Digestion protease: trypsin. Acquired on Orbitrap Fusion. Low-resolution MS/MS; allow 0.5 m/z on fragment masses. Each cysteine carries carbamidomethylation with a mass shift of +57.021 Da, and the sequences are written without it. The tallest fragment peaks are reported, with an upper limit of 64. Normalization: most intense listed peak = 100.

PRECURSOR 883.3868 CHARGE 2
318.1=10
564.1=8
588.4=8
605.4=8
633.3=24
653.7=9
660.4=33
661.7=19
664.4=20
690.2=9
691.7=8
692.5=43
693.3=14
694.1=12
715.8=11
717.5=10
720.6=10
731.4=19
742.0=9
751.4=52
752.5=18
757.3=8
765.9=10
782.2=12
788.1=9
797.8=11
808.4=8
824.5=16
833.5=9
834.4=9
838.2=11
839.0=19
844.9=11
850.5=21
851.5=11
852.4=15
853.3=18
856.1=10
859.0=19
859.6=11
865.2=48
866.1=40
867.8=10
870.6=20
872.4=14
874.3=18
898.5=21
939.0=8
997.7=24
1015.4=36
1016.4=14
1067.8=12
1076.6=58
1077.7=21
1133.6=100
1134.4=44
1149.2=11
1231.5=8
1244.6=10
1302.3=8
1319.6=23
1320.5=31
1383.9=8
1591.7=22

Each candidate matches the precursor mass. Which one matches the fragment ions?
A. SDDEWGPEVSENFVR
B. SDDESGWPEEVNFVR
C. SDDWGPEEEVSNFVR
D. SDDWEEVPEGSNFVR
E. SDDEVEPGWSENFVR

SDDEWGPEVSENFVR (A). The b and y ion matches total 14 for A, 8 for B, 5 for C, 7 for D and 9 for E.

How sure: confident
Peak assignments: 318.1 is b(3)+, 605.4 is a(5)+, 633.3 is b(5)+, 660.4 is y(11)++, 664.4 is y(5)+, 690.2 is b(6)+, 751.4 is y(6)+, 752.5 is y(6)+ isotope, 850.5 is y(7)+, 851.5 is y(7)+ isotope, 874.3 is precursor-H2O++, 1015.4 is b(9)+, 1016.4 is b(9)+ isotope, 1076.6 is y(9)+, 1077.7 is y(9)+ isotope, 1133.6 is y(10)+, 1134.4 is y(10)+ isotope, 1231.5 is b(11)+, 1319.6 is y(11)+, 1591.7 is b(14)+